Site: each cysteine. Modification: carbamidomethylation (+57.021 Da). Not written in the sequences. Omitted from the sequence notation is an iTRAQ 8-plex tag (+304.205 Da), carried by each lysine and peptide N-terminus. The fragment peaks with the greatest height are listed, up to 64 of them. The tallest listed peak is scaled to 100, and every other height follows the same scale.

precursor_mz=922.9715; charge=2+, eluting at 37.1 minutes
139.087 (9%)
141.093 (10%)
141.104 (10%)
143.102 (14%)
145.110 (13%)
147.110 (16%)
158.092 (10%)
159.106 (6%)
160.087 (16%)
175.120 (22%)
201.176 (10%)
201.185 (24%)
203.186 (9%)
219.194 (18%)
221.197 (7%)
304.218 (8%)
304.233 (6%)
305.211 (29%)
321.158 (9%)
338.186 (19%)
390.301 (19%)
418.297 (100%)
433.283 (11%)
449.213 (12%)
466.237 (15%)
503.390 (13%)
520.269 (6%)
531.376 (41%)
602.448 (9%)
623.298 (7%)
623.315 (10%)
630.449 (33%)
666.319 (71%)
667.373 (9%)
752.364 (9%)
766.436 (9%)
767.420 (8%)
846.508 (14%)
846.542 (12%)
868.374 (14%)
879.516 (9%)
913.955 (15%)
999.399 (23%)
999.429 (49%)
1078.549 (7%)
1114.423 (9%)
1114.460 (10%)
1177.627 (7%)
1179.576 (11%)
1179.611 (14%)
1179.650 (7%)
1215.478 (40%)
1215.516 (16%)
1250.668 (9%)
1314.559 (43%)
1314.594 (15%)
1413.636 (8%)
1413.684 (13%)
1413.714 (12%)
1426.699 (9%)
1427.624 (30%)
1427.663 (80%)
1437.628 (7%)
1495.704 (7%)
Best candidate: LLVTDMSDAEQYR [firm, 99%]
PTMs: only the fixed ones
Calculated monoisotopic mass: 1843.9293 Da
Error: -0.4 ppm
Matched intensity: 61%
Bonds covered: 11 of 12
Protein match: Histone acetyltransferase type B catalytic subunit (Hat1, Q8BY71)
Protein positions: 334-346
Species: Mus musculus
Observed mass: 1843.928 Da
Residues the ladder does not order: S7-D8
Annotated peaks:
158.092 y1-NH3
175.120 y1
305.211 whole tag
321.158 y2-NH3
338.186 y2
390.301 a1
418.297 b1
449.213 y3-NH3
466.237 y3
503.390 a2
531.376 b2
602.448 a3
630.449 b3
666.319 y5
846.508 b5
868.374 y7
913.955 p-H2O++
999.429 y8
1114.460 y9
1179.611 b8
1215.478 y10
1250.668 b9
1314.559 y11
1427.663 y12

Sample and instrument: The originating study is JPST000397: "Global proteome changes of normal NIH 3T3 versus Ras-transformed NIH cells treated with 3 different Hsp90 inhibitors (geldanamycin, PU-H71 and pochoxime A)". The analysed material came from Mus musculus. The sample: material: cultured fibroblast cells; time: 24 h treatment; medium: DMEM with 10% fetal bovine serum; mixed in run: normal NIH-3T3 and Ras-transformed NIH-3T3 cells treated with vehicle (DMSO), geldanamycin, PU-H71 or pochoxime A. The protein sample was treated with trypsin for digestion. The mass spectrometer used for acquisition was TripleTOF 5600.